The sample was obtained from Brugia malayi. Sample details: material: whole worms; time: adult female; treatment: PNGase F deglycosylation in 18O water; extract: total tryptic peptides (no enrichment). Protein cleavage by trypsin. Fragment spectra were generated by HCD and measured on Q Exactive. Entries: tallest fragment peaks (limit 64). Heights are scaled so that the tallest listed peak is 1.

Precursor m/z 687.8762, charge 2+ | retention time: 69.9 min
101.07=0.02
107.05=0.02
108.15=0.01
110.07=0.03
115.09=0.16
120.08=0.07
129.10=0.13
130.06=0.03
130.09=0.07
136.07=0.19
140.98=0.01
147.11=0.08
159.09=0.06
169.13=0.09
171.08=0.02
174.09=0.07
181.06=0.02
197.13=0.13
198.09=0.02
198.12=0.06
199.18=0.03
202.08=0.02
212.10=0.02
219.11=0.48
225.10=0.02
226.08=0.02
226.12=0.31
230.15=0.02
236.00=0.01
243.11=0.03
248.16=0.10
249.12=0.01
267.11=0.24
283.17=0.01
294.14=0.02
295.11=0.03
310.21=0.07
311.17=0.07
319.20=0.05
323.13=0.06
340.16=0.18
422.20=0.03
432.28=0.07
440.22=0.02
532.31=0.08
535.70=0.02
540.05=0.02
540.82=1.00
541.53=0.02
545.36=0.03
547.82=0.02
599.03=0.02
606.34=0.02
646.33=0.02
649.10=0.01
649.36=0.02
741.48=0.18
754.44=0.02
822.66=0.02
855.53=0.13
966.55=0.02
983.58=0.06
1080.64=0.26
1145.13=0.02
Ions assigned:
- 147.11: y1 +K
- 248.16: y2 +T
- 319.20: y3 +A
- 432.28: y4 +L
- 545.36: y5 +L
- 741.48: y7 +PV
- 855.53: y8 +N
- 983.58: y9 +Q
- 1080.64: y10 +P
- 540.82: y10++
- 606.34: y11++ +M
- 295.11: b2 +YM
- 129.10: y1-H2O
- 130.09: y1-NH3
- 230.15: y2-H2O
- 966.55: y9-NH3
- 532.31: y10-NH3++
- 267.11: a2
- 169.13: int. PV-CO
- 197.13: int. PV
- 198.12: int. PQ-CO
- 212.10: int. NP
- 226.12: int. PQ
- 243.11: int. QN
- 310.21: int. PVL
- 311.17: int. NPV
- 340.16: int. PQN
- 649.36: int. PQNPVL
- 101.07: imm(Q)
- 136.07: imm(Y)
Call: YMPQNPVLLATK - near certain, 99%
PTMs: none
Formula: C63H103N15O17S
Calculated mass: 1373.7377 Da
Error: +0.1 ppm
Bond coverage: 10 of 11
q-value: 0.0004
Protein's organism: Brugia malayi
Order taken from the database: P6-V7